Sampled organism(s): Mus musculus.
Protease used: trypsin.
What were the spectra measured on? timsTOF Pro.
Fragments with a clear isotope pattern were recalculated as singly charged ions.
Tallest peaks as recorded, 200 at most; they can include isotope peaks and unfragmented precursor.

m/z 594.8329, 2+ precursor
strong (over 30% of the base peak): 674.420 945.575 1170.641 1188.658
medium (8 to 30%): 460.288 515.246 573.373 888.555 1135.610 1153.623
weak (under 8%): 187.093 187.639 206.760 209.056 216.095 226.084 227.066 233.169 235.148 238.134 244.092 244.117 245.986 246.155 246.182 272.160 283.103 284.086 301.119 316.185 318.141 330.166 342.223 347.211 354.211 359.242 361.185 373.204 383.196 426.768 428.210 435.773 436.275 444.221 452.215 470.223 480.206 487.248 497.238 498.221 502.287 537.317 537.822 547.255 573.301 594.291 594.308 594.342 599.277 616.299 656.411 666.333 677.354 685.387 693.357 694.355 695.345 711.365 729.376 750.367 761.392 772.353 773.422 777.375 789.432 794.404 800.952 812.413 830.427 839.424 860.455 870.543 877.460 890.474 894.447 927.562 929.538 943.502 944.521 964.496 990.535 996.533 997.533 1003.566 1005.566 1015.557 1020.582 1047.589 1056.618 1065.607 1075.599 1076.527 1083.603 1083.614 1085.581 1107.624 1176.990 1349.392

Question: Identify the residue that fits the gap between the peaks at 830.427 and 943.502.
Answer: They sit 113.075 apart, and that matches leucine or isoleucine (L/I) (residue mass 113.084).

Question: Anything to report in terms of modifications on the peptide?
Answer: Yes, the peptide has hydroxyisobutyrylation on K4.

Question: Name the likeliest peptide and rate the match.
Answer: DQGK(+86.04)TLTLAR
Confidence: 90%

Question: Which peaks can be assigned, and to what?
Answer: 216.095 = a2 | 226.084 = b2-H2O | 227.066 = b2-NH3 | 244.092 = b2 | 246.155 = y2 | 272.160 = int. GK(+86.04) | 283.103 = b3-H2O | 284.086 = b3-NH3 | 301.119 = b3 | 316.185 = int. K(+86.04)T | 359.242 = y3 | 435.773 = y7-H2O²⁺ | 460.288 = y4 | 487.248 = a4 | 497.238 = b4-H2O | 498.221 = b4-NH3 | 515.246 = b4 | 537.317 = y9²⁺ | 537.822 = y9²⁺ isotope | 573.373 = y5 | 599.277 = b5-NH3 | 616.299 = b5 | 656.411 = y6-H2O | 674.420 = y6 | 711.365 = b6-H2O | 729.376 = b6 | 812.413 = b7-H2O | 830.427 = b7 | 870.543 = y7-H2O | 888.555 = y7 | 927.562 = y8-H2O | 943.502 = b8 | 945.575 = y8 | 996.533 = b9-H2O | 997.533 = b9-NH3 | 1056.618 = y9-NH3 | 1188.658 = prec

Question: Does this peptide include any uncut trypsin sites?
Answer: None were missed.

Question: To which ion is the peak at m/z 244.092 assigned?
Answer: The ion b2 gives the peak at m/z 244.092; it corresponds to the first 2 residues (DQ), charge 1+.

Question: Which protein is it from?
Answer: 2-aminomuconic semialdehyde dehydrogenase (Aldh8a1, Q8BH00), residues 94 to 103.

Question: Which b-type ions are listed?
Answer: b2, b3, b4, b5, b6, b7 and b8.